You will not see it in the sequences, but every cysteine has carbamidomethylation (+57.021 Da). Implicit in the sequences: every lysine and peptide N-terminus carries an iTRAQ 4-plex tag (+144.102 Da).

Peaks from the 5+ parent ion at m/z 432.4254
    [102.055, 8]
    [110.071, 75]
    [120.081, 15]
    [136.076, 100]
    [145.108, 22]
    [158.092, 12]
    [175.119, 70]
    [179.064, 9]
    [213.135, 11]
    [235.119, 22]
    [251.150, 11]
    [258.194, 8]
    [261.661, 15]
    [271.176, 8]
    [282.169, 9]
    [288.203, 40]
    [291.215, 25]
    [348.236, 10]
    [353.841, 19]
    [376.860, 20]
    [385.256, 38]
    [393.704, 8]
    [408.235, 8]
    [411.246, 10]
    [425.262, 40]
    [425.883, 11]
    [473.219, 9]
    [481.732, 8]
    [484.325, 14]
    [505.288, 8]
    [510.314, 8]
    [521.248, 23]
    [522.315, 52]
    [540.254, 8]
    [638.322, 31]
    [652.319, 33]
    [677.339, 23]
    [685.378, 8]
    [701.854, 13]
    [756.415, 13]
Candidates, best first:
- HEEHERPPFVAYPHLR, 99%
Elemental formula: C96[13C]3H144N29[15N]O25
Calculated mass: 2157.0990 Da
Precursor error: -3.9 ppm
Explained intensity: 76%
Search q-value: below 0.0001
Observed mass: 2157.091 Da
Peak assignments: 102.055 -> immonium E, 110.071 -> immonium H, 120.081 -> immonium F, 136.076 -> immonium Y, 145.108 -> whole tag, 158.092 -> y(1)-17, 175.119 -> y(1), 213.135 -> y(3)^2, 235.119 -> internal PH, 251.150 -> internal HL, 261.661 -> y(4)^2, 271.176 -> y(2)-17, 282.169 -> b(1), 288.203 -> y(2), 353.841 -> b(7)^3, 408.235 -> y(3)-17, 425.262 -> y(3), 473.219 -> b(6)-17^2, 481.732 -> b(6)^2, 505.288 -> y(4)-17, 521.248 -> b(7)-18^2, 522.315 -> y(4), 540.254 -> b(3), 652.319 -> b(9)^2, 685.378 -> y(5), 701.854 -> b(10)^2, 756.415 -> y(6)

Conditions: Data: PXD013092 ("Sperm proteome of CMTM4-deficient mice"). Species of origin: Mus musculus. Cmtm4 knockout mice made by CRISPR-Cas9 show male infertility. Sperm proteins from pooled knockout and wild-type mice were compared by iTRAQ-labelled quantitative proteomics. Sample conditions: material: sperm; itraq mix: Cmtm4 knockout and wild type. Protease used: trypsin. Mass spectrometer: Q Exactive.